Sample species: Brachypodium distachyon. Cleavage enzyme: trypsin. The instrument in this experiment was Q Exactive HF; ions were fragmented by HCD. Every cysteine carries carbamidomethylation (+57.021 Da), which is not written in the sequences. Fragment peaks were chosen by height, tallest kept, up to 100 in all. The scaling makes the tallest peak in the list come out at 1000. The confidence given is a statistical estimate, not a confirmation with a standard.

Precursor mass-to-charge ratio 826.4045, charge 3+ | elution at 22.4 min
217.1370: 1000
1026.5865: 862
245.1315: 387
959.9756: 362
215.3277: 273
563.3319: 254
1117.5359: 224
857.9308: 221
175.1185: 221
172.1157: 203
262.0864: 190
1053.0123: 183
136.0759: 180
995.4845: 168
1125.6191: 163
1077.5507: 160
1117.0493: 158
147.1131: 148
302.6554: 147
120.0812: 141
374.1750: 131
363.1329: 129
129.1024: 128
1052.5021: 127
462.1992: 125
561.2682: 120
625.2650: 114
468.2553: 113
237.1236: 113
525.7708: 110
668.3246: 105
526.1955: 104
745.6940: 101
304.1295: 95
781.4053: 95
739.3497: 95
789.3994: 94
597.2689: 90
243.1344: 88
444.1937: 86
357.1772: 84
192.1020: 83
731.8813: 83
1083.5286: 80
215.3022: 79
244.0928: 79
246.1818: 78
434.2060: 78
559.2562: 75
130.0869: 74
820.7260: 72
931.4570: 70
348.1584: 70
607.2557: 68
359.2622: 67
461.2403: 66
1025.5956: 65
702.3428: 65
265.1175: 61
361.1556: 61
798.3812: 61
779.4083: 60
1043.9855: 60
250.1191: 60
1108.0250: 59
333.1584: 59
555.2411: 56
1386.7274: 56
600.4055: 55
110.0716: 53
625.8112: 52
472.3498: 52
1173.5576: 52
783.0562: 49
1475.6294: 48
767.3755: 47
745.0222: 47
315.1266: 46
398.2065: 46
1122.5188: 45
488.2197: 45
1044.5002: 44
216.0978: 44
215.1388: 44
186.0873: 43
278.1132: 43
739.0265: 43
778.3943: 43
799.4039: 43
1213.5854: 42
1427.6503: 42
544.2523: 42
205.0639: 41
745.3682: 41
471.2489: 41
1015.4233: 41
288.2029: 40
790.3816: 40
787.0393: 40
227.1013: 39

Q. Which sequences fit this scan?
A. MLENAGFHDVIAEDRTDQFLR
Confidence: 99%
Alternatives: n/a

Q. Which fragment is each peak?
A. immonium H 110.0716, immonium F 120.0812, y1 175.1185, a2 217.1370, b2 245.1315, y2 288.2029, int(LEN) 357.1772, b3 374.1750, y7^2 468.2553, b4 488.2197, y8^2 525.7708, b5 559.2562, y4 563.3319, y10^2 625.8112, y12^2 731.8813, y19^3 745.0222, y6 779.4083, y13^2 789.3994, prec-17^3 820.7260, y14^2 857.9308, y15^2 931.4570, y16^2 959.9756, y17^2 995.4845, b9 1015.4233, y18-17^2 1043.9855, y18^2 1052.5021, y18^2+i 1053.0123, y19-18^2 1108.0250, y19^2 1117.0493, y20^2 1173.5576, b13 1427.6503